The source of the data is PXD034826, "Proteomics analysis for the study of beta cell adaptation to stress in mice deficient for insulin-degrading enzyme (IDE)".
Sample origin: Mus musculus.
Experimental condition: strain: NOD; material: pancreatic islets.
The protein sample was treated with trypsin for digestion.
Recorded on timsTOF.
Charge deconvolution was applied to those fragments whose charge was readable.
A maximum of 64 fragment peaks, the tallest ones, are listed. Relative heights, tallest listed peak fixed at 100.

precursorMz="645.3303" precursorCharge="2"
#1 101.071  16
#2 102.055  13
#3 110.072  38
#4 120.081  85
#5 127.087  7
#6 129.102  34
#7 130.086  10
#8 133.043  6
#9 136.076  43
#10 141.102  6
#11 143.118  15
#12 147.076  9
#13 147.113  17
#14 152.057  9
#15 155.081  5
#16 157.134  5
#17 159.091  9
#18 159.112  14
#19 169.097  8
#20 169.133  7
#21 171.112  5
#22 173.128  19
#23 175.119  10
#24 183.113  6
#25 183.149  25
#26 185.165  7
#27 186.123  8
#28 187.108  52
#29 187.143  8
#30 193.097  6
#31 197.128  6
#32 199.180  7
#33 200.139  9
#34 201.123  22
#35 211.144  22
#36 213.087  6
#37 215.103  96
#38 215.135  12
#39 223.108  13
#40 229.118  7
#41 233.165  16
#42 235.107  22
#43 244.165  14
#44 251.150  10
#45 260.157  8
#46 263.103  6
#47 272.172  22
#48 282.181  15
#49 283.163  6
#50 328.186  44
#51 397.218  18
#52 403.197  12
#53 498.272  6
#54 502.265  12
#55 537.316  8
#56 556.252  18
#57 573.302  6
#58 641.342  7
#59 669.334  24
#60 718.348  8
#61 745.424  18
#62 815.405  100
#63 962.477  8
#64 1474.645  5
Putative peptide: DVLFPGYTHLQ
Confidence in the match: 99%
Mods: none; Calculated mass: 1288.6452 Da; Precursor error: +0.7 ppm; Matched intensity: 53%; Backbone bonds with an ion: 8 of 10; Protein match: Argininosuccinate lyase (Asl, Q91YI0); Precursor neutral mass: 1288.646 Da; Residues whose order the peaks leave open: D1-V2, G6-Y7
Peak assignments: y1 (147.076), y2 (260.157), y3 (397.218), y4 (498.272), y6 (718.348), y7 (815.405), y8 (962.477), b2 (215.103), b3 (328.186), a2 (187.108), int PG-CO (127.087), int PG (155.081), int HL (251.150), int PGYTH (556.252), int PGYTHL (669.334), imm(Q) (101.071), imm(H) (110.072), imm(F) (120.081), imm(Y) (136.076)